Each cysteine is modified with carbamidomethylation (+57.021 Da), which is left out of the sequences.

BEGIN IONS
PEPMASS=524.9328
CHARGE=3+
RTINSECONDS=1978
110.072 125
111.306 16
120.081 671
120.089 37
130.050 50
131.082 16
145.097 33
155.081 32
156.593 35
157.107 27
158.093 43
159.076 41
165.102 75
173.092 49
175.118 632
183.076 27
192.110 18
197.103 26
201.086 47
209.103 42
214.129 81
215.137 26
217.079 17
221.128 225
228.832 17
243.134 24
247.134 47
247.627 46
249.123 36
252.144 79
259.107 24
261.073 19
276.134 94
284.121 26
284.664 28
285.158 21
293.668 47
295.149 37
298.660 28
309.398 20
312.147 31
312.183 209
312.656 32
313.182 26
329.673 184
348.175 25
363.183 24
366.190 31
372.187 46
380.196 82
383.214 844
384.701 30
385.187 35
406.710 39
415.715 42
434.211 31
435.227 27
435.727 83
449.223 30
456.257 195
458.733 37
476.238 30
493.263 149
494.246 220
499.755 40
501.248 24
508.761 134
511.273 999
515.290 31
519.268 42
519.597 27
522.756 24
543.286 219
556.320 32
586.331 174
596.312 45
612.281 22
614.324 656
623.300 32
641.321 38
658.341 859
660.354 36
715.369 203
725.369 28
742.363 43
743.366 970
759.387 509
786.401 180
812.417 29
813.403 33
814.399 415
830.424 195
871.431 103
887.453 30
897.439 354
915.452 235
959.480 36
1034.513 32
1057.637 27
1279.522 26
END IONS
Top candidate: GRLESAQ(+0.98)ATFQAHR, 99%
Modified residues: deamidation on Q7; Molecular formula: C66H105N23O22; Protein: Arfaptin-2 (ARFIP2, P53365); Position in protein: 256-269; Organism: Homo sapiens; Order taken from the database: G1-R2, L3-E4
Fragment matches: 110.07 is imm. H, 120.08 is imm. F, 131.08 is internal-SA-CO, 145.10 is internal-AT-CO, 155.08 is internal-AT-H2O, 156.59 is y(2)++, 157.11 is y(1)-H2O, 158.09 is y(1)-NH3, 159.08 is internal-SA, 173.09 is internal-AT, 175.12 is y(1), 192.11 is y(3)++, 197.10 is b(2)-NH3, 201.09 is internal-AQ(+0.98), 209.10 is internal-AH, 214.13 is b(2), 215.14 is internal-LE-CO, 221.13 is internal-TF-CO, 243.13 is internal-LE, 247.63 is y(4)-NH3++, 249.12 is internal-TF, 276.13 is internal-FQ, 295.15 is y(2)-NH3, 298.66 is b(6)-H2O++, 329.67 is y(5)++, 363.18 is b(7)-H2O++, 366.19 is y(3)-NH3, 372.19 is b(7)++, 380.20 is y(6)++, 383.21 is y(3), 406.71 is y(7)-H2O++, 415.72 is y(7)++, 449.22 is b(9)-H2O++, 456.26 is b(4), 493.26 is y(4)-H2O, 494.25 is y(4)-NH3, 511.27 is y(4), 515.29 is a(5), 522.76 is b(10)-H2O++, 543.29 is b(5), 586.33 is a(6), 596.31 is b(6)-H2O, 614.32 is b(6), 641.32 is y(5)-NH3, 658.34 is y(5), 715.37 is a(7), 742.36 is y(6)-NH3, 743.37 is b(7), 759.39 is y(6), 812.42 is y(7)-H2O, 813.40 is y(7)-NH3, 814.40 is b(8), 830.42 is y(7), 887.45 is a(9), 897.44 is b(9)-H2O, 915.45 is b(9)

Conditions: The biological source of the sample is Homo sapiens. For digestion, trypsin was used. Fragmentation used: HCD.